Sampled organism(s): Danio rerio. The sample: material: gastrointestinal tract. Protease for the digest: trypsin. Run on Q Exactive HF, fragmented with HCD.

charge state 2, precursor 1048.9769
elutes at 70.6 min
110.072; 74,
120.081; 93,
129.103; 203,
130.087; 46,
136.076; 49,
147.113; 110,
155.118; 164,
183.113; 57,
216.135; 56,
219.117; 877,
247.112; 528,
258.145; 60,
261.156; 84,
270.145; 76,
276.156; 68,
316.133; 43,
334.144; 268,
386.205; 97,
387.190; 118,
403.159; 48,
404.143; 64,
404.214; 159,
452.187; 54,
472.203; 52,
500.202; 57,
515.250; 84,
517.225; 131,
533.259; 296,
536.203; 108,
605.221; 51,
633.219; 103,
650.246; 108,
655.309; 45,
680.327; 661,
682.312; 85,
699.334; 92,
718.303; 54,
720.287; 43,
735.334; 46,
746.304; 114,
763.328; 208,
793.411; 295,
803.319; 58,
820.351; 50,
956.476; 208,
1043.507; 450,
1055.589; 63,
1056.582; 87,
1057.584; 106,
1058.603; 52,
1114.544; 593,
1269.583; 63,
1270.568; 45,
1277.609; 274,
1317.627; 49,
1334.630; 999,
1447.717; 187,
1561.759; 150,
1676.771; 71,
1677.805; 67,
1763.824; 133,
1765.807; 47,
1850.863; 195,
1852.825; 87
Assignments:
  147.113 y(1) +K
  276.156 y(2) +E
  404.214 y(3) +Q
  533.259 y(4) +E
  680.327 y(5) +F
  793.411 y(6) +I
  956.476 y(7) +Y
  1043.507 y(8) +S
  1114.544 y(9) +A
  1277.609 y(10) +Y
  1334.630 y(11) +G
  1447.717 y(12) +L
  1561.759 y(13) +N
  1676.771 y(14) +D
  1763.824 y(15) +S
  1850.863 y(16) +S
  247.112 b(2) +M[Oxidation]V
  334.144 b(3) +S
  536.203 b(5) +SD
  650.246 b(6) +N
  763.328 b(7) +L
  820.351 b(8) +G
  129.103 y(1)-H2O
  130.087 y(1)-NH3
  258.145 y(2)-H2O
  386.205 y(3)-H2O
  387.190 y(3)-NH3
  515.250 y(4)-H2O
  183.113 b(2)-CH4SO
  270.145 b(3)-CH4SO
  316.133 b(3)-H2O
  472.203 b(5)-CH4SO
  633.219 b(6)-NH3
  699.334 b(7)-CH4SO
  746.304 b(7)-NH3
  803.319 b(8)-NH3
  219.117 a(2)
  735.334 a(7)
  404.143 internal-SSDN
  120.081 F immonium
  136.076 Y immonium
Ranking:
#1 M[Oxidation]VSSDNLGYASYIFEQEK (confidence 99%)
Elemental formula: C92H137N21O33S
Matched intensity: 84%
Bonds covered: 16 of 17
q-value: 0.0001
Protein: Neutral ceramidase (asah2, Q5W7F1)
Observed mass: 2095.939 Da
Residues whose order the peaks leave open: M1-V2